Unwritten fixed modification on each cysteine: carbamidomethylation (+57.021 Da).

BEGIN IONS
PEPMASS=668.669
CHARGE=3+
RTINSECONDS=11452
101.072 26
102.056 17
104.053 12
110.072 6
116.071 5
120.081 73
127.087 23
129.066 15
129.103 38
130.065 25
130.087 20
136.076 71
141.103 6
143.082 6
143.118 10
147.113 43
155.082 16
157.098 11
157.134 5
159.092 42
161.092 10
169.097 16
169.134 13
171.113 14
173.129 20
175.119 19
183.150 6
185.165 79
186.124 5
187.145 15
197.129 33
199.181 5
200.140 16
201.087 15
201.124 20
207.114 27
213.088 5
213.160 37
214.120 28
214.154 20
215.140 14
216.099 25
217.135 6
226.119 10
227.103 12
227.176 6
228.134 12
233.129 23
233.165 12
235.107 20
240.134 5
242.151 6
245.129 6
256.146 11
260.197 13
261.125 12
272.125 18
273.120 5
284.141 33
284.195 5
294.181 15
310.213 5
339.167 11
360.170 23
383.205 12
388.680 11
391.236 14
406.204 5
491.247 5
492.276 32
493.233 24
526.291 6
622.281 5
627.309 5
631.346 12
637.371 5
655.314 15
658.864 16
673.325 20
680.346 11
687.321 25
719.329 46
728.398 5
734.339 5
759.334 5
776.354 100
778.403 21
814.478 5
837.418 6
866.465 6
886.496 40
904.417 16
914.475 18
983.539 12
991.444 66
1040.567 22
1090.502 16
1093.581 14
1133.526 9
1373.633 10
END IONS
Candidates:
1) LVAEAFPWVSQGPESSGSR: high
Formula: C89H134N24O29
Theoretical neutral mass: 2002.9749 Da
Share of listed intensity explained: 39%
Bonds covered: 13 of 18
Taxon: Homo sapiens
Stretches of unproven order: L1-V2, E4-F6, S16-S18
Peaks accounted for: {"y8": 776.354, "a2": 185.165, "F immonium": 120.081, "y10": 991.444, "y7": 719.329, "W immonium": 159.092, "b2": 213.160, "Q immonium": 101.072, "y13 2+": 687.321, "y5": 493.233, "y7 2+": 360.170, "y1": 175.119, "int(AEA)": 272.125, "b8": 914.475, "E immonium": 102.056, "y9": 904.417, "y11": 1090.502, "b6": 631.346, "int(PWV)": 383.205, "y8 2+": 388.680, "y13": 1373.633, "y6": 622.281, "int(SQG)": 273.120, "y4": 406.204, "b3": 284.195, "b7": 728.398, "y8-NH3": 759.334}

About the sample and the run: Taxonomy: Homo sapiens. Experimental condition: material: cell line; strain: IGROV1. The sample was digested using trypsin. Fragmentation method: HCD.